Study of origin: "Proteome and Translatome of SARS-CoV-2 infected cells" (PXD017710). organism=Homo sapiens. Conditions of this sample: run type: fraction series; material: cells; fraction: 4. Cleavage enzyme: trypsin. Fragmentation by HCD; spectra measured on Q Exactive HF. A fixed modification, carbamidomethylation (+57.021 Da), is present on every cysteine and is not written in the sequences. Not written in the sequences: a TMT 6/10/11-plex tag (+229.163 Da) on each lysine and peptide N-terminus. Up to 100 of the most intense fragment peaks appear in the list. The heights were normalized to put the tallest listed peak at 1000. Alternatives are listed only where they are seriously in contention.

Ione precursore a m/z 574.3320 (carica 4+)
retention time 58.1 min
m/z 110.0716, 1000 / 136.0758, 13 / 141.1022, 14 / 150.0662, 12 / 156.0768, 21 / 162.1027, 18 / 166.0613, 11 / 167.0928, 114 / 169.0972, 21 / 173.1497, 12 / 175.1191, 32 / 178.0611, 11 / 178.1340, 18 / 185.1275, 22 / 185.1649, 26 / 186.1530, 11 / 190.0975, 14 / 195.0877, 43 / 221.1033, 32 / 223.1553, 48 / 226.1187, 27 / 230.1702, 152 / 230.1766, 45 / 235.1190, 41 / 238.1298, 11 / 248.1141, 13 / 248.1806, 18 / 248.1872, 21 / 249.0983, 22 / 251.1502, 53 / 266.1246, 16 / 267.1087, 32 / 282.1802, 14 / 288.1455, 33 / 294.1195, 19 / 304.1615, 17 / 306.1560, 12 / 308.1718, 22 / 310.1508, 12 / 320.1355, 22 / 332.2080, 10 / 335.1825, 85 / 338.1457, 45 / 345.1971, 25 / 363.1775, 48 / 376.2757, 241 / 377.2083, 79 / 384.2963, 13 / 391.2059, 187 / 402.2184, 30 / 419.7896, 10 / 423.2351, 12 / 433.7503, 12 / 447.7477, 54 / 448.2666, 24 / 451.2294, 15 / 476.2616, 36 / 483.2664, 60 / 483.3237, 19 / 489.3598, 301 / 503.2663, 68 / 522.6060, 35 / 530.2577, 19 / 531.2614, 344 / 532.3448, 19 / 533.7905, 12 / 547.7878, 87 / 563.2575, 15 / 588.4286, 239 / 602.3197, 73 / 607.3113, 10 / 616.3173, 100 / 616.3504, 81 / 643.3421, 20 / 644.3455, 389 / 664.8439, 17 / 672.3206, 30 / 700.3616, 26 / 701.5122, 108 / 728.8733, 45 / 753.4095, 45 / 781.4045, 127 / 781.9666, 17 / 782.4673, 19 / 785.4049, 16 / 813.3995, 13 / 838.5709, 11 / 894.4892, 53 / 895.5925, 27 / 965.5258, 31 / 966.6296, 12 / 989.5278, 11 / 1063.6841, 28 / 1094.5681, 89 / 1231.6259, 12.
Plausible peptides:
- DGELHIAEHPAGHLVLK, 99%
Elemental formula: C98[13C]8H170N26[15N]2O28
Calculated mass: 2293.2948 Da
Explained intensity: 83%
Bond coverage: 16 of 16
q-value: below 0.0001
Identified fragments:
110.07 imm. H
644.35 b4
531.26 b3
489.36 y2
376.28 y1
588.43 y3
391.21 b5(2+)
230.17 intact tag
781.40 b5
167.09 internal GH-CO
701.51 y4
616.32 b9(2+)
1094.57 b8
547.79 b8(2+)
616.35 a4
503.27 a3
483.27 b7(2+)
447.75 b6(2+)
251.15 internal LH
894.49 b6
223.16 internal LH-CO
363.18 internal HPAG
728.87 b12(2+)
338.15 internal AEH
753.41 a5
195.09 internal GH
235.12 internal HP
476.26 internal PAGHL
267.11 internal EH
965.53 b7
402.22 b2
1063.68 y8
895.59 y6
226.12 internal PAG
700.36 b11(2+)
345.20 b1
249.10 internal EH-H2O
320.14 internal AEH-H2O
185.13 internal IA
308.17 internal GHL
169.10 internal PA
532.34 y8(2+)
664.84 b10(2+)
266.12 internal AGH
451.23 internal HIAE
141.10 internal PA-CO
966.63 y7
1231.63 b9
306.16 internal HPA
838.57 y5
419.79 y5(2+)
607.31 b9-H2O(2+)